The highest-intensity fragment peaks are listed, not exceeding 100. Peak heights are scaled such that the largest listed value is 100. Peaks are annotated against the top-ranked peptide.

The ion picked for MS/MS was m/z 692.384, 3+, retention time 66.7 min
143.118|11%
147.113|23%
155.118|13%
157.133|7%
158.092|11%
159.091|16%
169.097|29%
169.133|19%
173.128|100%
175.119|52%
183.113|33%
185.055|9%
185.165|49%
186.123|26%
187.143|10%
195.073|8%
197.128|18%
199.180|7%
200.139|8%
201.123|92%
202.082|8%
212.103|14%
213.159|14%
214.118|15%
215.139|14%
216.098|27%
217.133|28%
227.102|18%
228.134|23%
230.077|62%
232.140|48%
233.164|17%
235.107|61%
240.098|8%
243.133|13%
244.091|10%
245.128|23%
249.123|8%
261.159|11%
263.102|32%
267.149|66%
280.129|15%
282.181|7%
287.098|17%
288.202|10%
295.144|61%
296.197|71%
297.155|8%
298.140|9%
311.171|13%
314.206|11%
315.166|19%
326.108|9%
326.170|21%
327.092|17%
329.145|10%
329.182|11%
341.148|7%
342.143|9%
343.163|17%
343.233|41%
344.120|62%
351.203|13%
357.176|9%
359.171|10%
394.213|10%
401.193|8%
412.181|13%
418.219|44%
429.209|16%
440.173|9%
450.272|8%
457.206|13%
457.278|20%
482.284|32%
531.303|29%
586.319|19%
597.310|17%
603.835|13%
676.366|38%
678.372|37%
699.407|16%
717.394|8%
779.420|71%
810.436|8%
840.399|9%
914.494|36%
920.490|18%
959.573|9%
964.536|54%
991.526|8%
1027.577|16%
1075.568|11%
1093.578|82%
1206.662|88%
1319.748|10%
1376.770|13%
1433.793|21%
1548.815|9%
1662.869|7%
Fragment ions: y1-NH3 = 158.092, Imm-W = 159.091, a2 = 173.128, y1 = 175.119, b2-H2O = 183.113, b2 = 201.123, int GGI = 228.134, int DGG = 230.077, y2 = 232.140, int NDG = 287.098, b3-H2O = 296.197, b3 = 314.206, int VND = 329.145, int DGGI = 343.163, int NDGG = 344.120, y3-NH3 = 401.193, y3 = 418.219, y4 = 531.303, y9++ = 603.835, y5 = 678.372, y12++ = 717.394, y6 = 779.420, y7 = 964.536, y8-H2O = 1075.568, y8 = 1093.578, y9 = 1206.662, y10 = 1319.748, y11 = 1376.770, y12 = 1433.793, y13 = 1548.815, y14 = 1662.869
Sequences that fit:
#1 LSLVNDGGIIEK(+57.02)TFLWGR (0.75)
#2 other (0.25)
Observed mass: 2074.130 Da

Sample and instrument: The digest was prepared with trypsin. Fragmentation: HCD.